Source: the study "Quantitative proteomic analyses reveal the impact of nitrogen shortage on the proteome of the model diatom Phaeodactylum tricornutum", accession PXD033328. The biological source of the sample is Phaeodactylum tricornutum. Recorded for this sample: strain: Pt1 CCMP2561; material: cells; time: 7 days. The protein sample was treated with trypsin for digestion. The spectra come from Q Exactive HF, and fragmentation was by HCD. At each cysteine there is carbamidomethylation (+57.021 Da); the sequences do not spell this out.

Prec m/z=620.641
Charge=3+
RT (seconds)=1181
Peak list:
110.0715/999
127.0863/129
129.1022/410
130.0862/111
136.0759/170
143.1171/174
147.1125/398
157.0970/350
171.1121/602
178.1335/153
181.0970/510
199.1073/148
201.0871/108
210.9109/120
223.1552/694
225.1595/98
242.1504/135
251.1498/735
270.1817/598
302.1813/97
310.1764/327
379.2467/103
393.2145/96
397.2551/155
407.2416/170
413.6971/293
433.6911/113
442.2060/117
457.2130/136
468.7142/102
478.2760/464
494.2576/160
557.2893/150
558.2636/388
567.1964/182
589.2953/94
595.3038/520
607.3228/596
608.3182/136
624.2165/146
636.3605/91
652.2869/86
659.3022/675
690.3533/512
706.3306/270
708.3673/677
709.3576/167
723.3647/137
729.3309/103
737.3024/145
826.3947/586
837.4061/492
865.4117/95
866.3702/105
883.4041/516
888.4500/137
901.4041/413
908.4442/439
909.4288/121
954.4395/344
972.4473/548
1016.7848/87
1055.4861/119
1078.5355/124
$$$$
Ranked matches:
- HIGVAETPTAGPGDCHIK: secure
Mods: only the fixed ones; Formula: C79H126N24O26S; Monoisotopic mass: 1858.8996 Da; Cleavages seen: 13 of 17; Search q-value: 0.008; From protein: Ornithine cyclodeaminase (PTTT1_LOCUS48547, A0A8J9X9H9); Position in protein: 67-84; Protein's organism: Phaeodactylum tricornutum; Observed mass: 1858.901 Da; Order not shown by the fragments: H1-I2, G3-V4, G13-D14, H16-I17
What each peak is:
110.0715  imm. H
129.1022  y1-H2O
130.0862  y1-NH3
143.1171  int(IG-CO)
147.1125  y1
157.0970  int(GV)
171.1121  int(IG)
181.0970  int(TP-H2O)
199.1073  int(TP)
201.0871  int(AE)
223.1552  a2
251.1498  b2
270.1817  int(IGV)
379.2467  y3-H2O
397.2551  y3
407.2416  b4
413.6971  y7 2+
433.6911  y8-NH3 2+
442.2060  y8 2+
468.7142  y9-H2O 2+
478.2760  b5
557.2893  y4
567.1964  int(PGDCH)
607.3228  b6
690.3533  b7-H2O
708.3673  b7
729.3309  y6
826.3947  y7
865.4117  y8-H2O
866.3702  y8-NH3
883.4041  y8
888.4500  b9-H2O
954.4395  y9
1055.4861  y10